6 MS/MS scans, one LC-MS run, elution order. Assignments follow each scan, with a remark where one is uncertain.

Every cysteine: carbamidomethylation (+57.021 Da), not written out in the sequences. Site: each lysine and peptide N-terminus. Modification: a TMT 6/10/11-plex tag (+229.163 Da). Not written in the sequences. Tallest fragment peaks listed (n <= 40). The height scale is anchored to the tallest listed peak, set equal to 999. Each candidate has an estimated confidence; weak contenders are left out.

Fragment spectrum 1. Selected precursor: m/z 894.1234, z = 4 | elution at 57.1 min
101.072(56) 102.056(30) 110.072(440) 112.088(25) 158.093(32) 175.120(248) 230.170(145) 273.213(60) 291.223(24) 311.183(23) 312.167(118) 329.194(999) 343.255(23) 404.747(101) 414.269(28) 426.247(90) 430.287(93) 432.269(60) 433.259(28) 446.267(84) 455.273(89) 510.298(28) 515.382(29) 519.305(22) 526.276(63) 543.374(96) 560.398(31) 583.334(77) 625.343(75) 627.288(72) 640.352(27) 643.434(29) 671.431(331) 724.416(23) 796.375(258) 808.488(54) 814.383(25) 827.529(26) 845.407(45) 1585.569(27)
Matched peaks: immonium Q (101.07), immonium E (102.06), immonium H (110.07), immonium R-NH3 (112.09), y1-NH3 (158.09), y1 (175.12), tag ion (230.17), y3-H2O (311.18), y3-NH3 (312.17), y3 (329.19), b1 (343.26), b5 2+ (404.75), b2 (430.29), b6-H2O 2+ (446.27), b6 2+ (455.27), b7-H2O 2+ (510.30), a3 (515.38), b7 2+ (519.31), b3 (543.37), b8 2+ (583.33), y7-H3PO4 (627.29), b9 2+ (640.35), a4 (643.43), b4 (671.43), b5 (808.49)
Peptide: LSLQHTQQNADGQEDGESERNS(+79.97)DGS(+79.97)GDPGR (tentative, 45%); or LSLQHTQQNADGQEDGES(+79.97)ERNSDGS(+79.97)GDPGR (speculative, 35%); or other (speculative, 20%)
Localization is not certain.

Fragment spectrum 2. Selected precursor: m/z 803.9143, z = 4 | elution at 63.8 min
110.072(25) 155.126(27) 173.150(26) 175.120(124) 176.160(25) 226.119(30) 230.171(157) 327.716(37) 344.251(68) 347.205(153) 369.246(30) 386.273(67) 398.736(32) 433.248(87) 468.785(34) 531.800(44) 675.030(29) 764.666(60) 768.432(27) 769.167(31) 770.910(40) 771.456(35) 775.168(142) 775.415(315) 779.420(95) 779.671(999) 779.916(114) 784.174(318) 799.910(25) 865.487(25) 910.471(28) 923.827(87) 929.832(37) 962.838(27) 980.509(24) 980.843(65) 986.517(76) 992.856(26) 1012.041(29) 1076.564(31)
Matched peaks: y1 (175.12), tag ion (230.17), y3 (347.21), b1 (386.27), b5 2+ (398.74), b6-H3PO4 2+ (433.25), y7 2+ (531.80), p-H3PO4 4+ (779.42), b6-H3PO4 (865.49)
Peptide: RPQANS(+79.97)VESEQKEEWGKDTAR (good, 85%); or other (speculative, 15%)

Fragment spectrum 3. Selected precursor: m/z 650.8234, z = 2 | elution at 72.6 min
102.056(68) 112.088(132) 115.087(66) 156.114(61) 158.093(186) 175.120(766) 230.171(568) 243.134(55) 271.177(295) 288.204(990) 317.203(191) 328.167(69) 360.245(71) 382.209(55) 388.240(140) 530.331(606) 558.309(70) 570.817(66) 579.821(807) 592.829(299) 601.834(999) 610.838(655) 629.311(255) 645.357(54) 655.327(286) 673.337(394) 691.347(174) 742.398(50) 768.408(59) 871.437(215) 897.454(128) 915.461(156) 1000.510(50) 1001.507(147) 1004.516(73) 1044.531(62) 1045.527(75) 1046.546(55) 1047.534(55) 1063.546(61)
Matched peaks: immonium E (102.06), immonium R-NH3 (112.09), y1-NH3 (158.09), y1 (175.12), tag ion (230.17), internal LE (243.13), y2-NH3 (271.18), y2 (288.20), b1 (317.20), a2 (360.25), b2 (388.24), y4 (530.33), b4-H3PO4 (558.31), p-H3PO4 2+ (601.83), y5 (645.36), b5-H3PO4 (673.34), b7-H3PO4 (915.46)
Peptide: SATS(+79.97)DLELR (fair, 80%); or SAT(+79.97)SDLELR (speculative, 20%)
Localization is not certain.

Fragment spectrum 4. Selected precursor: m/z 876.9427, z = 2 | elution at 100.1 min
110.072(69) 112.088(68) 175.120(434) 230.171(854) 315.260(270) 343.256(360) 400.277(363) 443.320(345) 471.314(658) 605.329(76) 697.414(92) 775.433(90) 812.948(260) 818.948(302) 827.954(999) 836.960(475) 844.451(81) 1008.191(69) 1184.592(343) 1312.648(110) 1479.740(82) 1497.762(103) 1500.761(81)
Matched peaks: immonium R-NH3 (112.09), y1 (175.12), tag ion (230.17), a1 (315.26), b1 (343.26), b2 (400.28), a3 (443.32), b3 (471.31), y5 (605.33), b5 (697.41), y7 (775.43), p-H3PO4 2+ (827.95), y8-H3PO4 (844.45), y11-H3PO4 (1184.59), y13-H3PO4 (1312.65)
Peptide: LGAPENS(+79.97)GISTLER (good, 95%)

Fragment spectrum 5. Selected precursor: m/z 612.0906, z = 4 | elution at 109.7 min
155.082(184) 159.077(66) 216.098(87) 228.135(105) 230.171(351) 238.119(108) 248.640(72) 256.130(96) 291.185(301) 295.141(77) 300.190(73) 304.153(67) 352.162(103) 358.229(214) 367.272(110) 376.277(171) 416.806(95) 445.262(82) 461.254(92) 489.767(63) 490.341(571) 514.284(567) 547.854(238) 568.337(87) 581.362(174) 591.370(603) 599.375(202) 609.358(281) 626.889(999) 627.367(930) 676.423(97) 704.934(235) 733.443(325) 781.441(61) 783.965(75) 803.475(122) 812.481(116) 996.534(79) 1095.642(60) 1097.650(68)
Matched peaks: internal PG (155.08), internal GT (159.08), internal GTG (216.10), internal GVA (228.14), tag ion (230.17), internal PGT-H2O (238.12), internal PGT (256.13), b1 (358.23), y2 2+ (367.27), y1 (376.28), y3 2+ (416.81), b2 (445.26), y4 2+ (490.34), b3-H3PO4 (514.28), y5 2+ (547.85), y6 2+ (591.37), y7 2+ (626.89), b4-H3PO4 (627.37), y8 2+ (676.42), y9 2+ (704.93), y10 2+ (733.44), b6-H3PO4 (781.44), y11 2+ (783.97), y12-H2O 2+ (803.48), y12 2+ (812.48), b9-H3PO4 (996.53)
Peptide: QSS(+79.97)LPGTGGVASDFVKK (good, 95%)

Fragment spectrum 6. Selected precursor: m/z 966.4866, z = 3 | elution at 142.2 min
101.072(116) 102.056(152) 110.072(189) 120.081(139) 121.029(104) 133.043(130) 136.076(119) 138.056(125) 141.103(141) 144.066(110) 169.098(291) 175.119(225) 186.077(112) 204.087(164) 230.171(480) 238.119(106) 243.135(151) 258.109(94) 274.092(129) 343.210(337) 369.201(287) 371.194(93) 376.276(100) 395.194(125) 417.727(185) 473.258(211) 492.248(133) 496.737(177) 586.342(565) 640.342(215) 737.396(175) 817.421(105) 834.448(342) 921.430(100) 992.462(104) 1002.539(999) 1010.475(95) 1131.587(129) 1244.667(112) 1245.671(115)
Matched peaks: immonium Q (101.07), immonium E (102.06), immonium C(cam) (133.04), internal PA-CO (141.10), internal PA (169.10), y1 (175.12), tag ion (230.17), internal LE (243.14), internal EQ (258.11), y3 (343.21), y7 2+ (369.20), internal LEQ (371.19), internal EPAP (395.19), y8 2+ (417.73), b3-H3PO4 (473.26), internal PPPAE (492.25), b4-H3PO4 (586.34), y6 (640.34), y7 (737.40), y8-NH3 (817.42), y8 (834.45), b7-H2O (921.43), b8-H2O (992.46), y10 (1002.54), b8 (1010.48), y11 (1131.59), y12 (1244.67), y12 isotope (1245.67)
Peptide: SSS(+79.97)LPGTACLEQLLEPAPPPAEPAR (tentative, 50%); or SS(+79.97)SLPGTACLEQLLEPAPPPAEPAR (speculative, 25%); or S(+79.97)SSLPGTACLEQLLEPAPPPAEPAR (speculative, 15%)
Localization is not certain.

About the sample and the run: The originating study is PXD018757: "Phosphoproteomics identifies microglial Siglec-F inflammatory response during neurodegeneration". Source organism: Mus musculus. The sample: method: TMT labelled, phosphopeptide enrichment, LC-MS/MS. Peptides were produced with trypsin as the protease. Ions fragmented via HCD.